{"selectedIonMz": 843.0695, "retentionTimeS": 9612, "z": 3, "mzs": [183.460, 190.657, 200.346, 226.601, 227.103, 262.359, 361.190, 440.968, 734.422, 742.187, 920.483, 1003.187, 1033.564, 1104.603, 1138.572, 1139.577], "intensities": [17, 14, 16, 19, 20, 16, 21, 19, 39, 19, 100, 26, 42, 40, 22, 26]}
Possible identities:
1. M[Oxidation]VHNGIEYGM[Oxidation]MQAIGEGFELLR	0.25
2. MVHNGIEYGM[Oxidation]M[Oxidation]QAIGEGFELLR	0.20
3. M[Oxidation]VHNGIEYGMM[Oxidation]QAIGEGFELLR	0.10
Positional isomers that this scan does not fully resolve.
Measured neutral mass: 2526.187 Da
Marked peaks, assuming the first: y6 at 734.422; y8 at 920.483; y9 at 1033.564; y10 at 1104.603

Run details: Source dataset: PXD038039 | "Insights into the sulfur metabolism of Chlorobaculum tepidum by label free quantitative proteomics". Species: Chlorobaculum tepidum TLS. Recorded for this sample: material: whole cell lysate; time: 40 hours post incubation. For digestion, trypsin was used. The method of fragmentation was HCD.